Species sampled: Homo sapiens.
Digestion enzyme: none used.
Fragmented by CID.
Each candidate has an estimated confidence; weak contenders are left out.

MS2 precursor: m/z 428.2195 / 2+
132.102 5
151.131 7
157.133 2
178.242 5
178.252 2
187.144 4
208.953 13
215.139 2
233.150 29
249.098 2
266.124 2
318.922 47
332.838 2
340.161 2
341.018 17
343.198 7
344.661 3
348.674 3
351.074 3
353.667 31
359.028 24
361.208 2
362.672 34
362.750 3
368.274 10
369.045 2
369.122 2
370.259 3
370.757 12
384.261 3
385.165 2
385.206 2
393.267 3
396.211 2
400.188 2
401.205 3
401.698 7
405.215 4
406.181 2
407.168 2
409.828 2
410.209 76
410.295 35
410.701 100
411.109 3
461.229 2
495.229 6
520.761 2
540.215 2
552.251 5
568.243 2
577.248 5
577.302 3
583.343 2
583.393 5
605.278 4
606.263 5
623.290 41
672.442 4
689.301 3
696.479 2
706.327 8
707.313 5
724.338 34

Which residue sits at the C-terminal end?
Residue: leucine or isoleucine (L/I).

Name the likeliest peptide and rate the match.
1) QHSAAGATI: 99%

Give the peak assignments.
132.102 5 y1
151.131 7 none
157.133 2 none
178.242 5 none
178.252 2 none
187.144 4 none
208.953 13 none
215.139 2 y2-H2O
233.150 29 y2
249.098 2 b2-NH3
266.124 2 b2
318.922 47 none
332.838 2 none
340.161 2 none
341.018 17 none
343.198 7 y4-H2O
344.661 3 none
348.674 3 none
351.074 3 none
353.667 31 b8-H2O^2+
359.028 24 none
361.208 2 y4
362.672 34 b8^2+
362.750 3 none
368.274 10 none
369.045 2 none
369.122 2 none
370.259 3 none
370.757 12 none
384.261 3 none
385.165 2 none
385.206 2 none
393.267 3 none
396.211 2 none
400.188 2 none
401.205 3 none
401.698 7 none
405.215 4 none
406.181 2 b4-H2O
407.168 2 b4-NH3
409.828 2 none
410.209 76 none
410.295 35 none
410.701 100 none
411.109 3 none
461.229 2 none
495.229 6 b5
520.761 2 none
540.215 2 none
552.251 5 b6
568.243 2 none
577.248 5 none
577.302 3 none
583.343 2 none
583.393 5 none
605.278 4 b7-H2O
606.263 5 b7-NH3
623.290 41 b7
672.442 4 none
689.301 3 none
696.479 2 none
706.327 8 b8-H2O
707.313 5 b8-NH3
724.338 34 b8

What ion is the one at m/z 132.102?
m/z: 132.102 | Ion: y1 | Description: the last residue (I), charge 1+